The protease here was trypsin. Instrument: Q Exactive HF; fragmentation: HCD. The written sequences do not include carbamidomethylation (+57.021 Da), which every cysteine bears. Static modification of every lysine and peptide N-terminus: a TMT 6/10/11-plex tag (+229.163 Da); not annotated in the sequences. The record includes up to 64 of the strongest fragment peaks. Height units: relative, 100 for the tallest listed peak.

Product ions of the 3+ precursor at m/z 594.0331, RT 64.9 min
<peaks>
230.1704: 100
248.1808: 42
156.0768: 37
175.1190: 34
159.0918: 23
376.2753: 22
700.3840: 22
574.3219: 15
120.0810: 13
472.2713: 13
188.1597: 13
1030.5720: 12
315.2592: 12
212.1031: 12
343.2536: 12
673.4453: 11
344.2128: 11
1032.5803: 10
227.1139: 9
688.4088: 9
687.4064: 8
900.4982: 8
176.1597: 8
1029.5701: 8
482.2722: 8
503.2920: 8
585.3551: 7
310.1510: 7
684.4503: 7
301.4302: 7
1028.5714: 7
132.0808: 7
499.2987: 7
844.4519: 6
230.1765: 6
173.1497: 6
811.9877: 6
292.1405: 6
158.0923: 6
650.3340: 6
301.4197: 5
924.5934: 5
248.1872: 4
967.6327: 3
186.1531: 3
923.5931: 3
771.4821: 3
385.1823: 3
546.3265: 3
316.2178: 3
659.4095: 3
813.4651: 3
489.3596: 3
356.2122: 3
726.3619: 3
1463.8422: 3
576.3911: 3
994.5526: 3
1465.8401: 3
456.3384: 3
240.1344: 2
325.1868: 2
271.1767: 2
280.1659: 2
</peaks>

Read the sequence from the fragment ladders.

The precursor's neutral mass is 1779.077 Da, given m/z 594.0331 and charge 3+.

The b ions, taken from the N-terminus, build up from a proton (1.007):
b1 344.2128: +343.2055 = N with the terminal +229.16
b2 472.2713: +128.0585 = Q
b3 585.3551: +113.0838 = L/I
b4 700.3840: +115.0289 = D
b5 813.4651: +113.0811 = L/I
b6 900.4982: +87.0331 = S
The whole peptide (MH+ - H2O) lies 861.58 above the last b ion, matching an unresolved gap

These steps get as far as NQLDLS[861.58 Da], leaving the gaps open. Any L could be I.

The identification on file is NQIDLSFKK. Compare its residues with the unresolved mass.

Gap 861.58 -> FK(+229.16)K(+229.16) (861.584)
The peptide's calculated mass is 1779.086 Da.

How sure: fairly high, 90%
Peak annotations:
F immonium 120.0810
tag ion 230.1704
a1 316.2178
b1 344.2128
y1 376.2753
b2 472.2713
b3 585.3551
b4 700.3840
b5 813.4651
b6 900.4982
y4 967.6327